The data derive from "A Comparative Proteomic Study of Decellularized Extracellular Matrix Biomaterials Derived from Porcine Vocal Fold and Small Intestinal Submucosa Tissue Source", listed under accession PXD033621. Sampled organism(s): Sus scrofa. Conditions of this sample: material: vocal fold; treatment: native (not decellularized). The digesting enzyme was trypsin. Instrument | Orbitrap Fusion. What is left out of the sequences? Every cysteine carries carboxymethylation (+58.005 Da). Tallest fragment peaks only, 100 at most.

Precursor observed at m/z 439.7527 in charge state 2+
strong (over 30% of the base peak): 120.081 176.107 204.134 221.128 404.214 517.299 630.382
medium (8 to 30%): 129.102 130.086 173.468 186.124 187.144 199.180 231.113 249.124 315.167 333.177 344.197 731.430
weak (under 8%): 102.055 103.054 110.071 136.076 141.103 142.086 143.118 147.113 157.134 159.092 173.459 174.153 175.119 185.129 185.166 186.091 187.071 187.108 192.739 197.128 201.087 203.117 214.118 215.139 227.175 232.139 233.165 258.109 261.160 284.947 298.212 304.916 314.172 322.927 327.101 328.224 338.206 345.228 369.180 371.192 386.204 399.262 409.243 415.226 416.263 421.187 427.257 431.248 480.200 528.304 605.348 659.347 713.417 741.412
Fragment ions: 102.055 [Imm-E], 120.081 [Imm-F], 129.102 [y1-H2O], 130.086 [y1-NH3], 147.113 [y1], 157.134 [int. IA-CO], 185.129 [int. IA], 186.124 [y2-H2O], 187.071 [int. EG], 187.108 [y2-NH3], 187.144 [int. TL-CO], 197.128 [int. TL-H2O], 199.180 [int. LI-CO], 201.087 [int. AE], 204.134 [y2], 215.139 [int. TL], 221.128 [a2], 227.175 [int. LI], 231.113 [b2-H2O], 249.124 [b2], 258.109 [int. AEG], 298.212 [int. LIA], 314.172 [int. IAE], 315.167 [y3-H2O], 328.224 [int. TLI], 333.177 [y3], 344.197 [b3-H2O], 371.192 [int. IAEG], 386.204 [y4-H2O], 399.262 [int. TLIA], 404.214 [y4], 427.257 [int. LIAE], 517.299 [y5], 630.382 [y6], 713.417 [y7-H2O], 731.430 [y7]
Sequences that fit:
1. FTLIAEGK: 99%
Share of listed intensity explained: 78%
Backbone bonds with an ion: 7 of 7